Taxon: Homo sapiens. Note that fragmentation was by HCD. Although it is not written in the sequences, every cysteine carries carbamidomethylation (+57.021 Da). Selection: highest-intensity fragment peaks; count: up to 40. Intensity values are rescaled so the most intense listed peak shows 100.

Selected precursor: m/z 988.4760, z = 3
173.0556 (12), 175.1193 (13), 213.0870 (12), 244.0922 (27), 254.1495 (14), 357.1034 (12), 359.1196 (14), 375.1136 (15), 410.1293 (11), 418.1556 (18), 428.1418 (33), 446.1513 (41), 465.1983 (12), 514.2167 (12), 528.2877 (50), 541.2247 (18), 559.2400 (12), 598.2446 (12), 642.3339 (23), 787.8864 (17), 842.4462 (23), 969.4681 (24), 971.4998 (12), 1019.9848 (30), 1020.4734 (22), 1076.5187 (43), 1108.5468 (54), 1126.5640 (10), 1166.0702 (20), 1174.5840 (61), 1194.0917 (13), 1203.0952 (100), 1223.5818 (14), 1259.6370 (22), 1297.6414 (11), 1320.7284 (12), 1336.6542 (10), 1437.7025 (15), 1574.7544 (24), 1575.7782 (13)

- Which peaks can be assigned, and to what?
  int(DG) at 173.0556 | y1 at 175.1193 | int(DGA) at 244.0922 | int(GPV) at 254.1495 | b4-H2O at 357.1034 | int(DDGA) at 359.1196 | b4 at 375.1136 | a5 at 418.1556 | b5-H2O at 428.1418 | b5 at 446.1513 | int(TTFD) at 465.1983 | y5 at 528.2877 | b6-H2O at 541.2247 | b6 at 559.2400 | b7-H2O at 598.2446 | y6 at 642.3339 | y14 2+ at 787.8864 | y8 at 842.4462 | y17 2+ at 969.4681 | y9 at 971.4998 | y18 2+ at 1019.9848 | y19 2+ at 1076.5187 | y10 at 1108.5468 | y21-NH3 2+ at 1166.0702 | y21 2+ at 1174.5840 | y22-H2O 2+ at 1194.0917 | y22 2+ at 1203.0952 | y11 at 1223.5818 | y23 2+ at 1259.6370 | y12 at 1336.6542 | y13 at 1437.7025 | y14 at 1574.7544

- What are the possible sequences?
  SDDGALGPVLTTFDHTLDHESLNPGAQR, probability 99%

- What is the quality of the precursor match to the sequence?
  Computed m/z 988.4758, giving +0.2 ppm error.